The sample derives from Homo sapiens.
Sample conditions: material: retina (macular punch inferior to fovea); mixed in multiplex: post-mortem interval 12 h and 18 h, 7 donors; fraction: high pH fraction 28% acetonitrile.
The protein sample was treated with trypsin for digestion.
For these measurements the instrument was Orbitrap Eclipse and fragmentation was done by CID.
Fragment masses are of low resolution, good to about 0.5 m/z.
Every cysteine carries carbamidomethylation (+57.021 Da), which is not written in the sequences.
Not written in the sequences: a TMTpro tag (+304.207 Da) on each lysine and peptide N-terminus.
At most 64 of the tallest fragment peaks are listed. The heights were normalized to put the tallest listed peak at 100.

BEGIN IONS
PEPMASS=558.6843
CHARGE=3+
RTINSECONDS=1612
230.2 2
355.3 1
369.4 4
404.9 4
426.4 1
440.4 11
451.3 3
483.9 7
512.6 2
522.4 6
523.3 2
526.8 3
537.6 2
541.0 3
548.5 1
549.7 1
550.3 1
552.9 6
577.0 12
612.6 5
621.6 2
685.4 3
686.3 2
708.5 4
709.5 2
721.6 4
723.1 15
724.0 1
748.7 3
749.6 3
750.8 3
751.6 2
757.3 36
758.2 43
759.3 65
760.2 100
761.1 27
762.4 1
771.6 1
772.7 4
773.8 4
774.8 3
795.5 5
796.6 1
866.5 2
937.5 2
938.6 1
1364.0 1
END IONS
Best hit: KAASGEAK (confidence 90%)
Molecular formula: C55[13C]21H131N13[15N]6O21
Share of listed intensity explained: 19%
Bond coverage: 7 of 7
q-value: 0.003
Precursor neutral mass: 1673.031 Da
Residues the ladder does not order: none
Annotation:
y1: 451.3
y2: 522.4
y4: 708.5
y5: 795.5
y6: 866.5
y7: 937.5
b1²⁺: 369.4
b2²⁺: 404.9
b3²⁺: 440.4
b4²⁺: 483.9
b5²⁺: 512.6
b6²⁺: 577.0
b7²⁺: 612.6
precursor-H2O³⁺: 552.9
y2 isotope: 523.3
y5 isotope: 796.6
y7 isotope: 938.6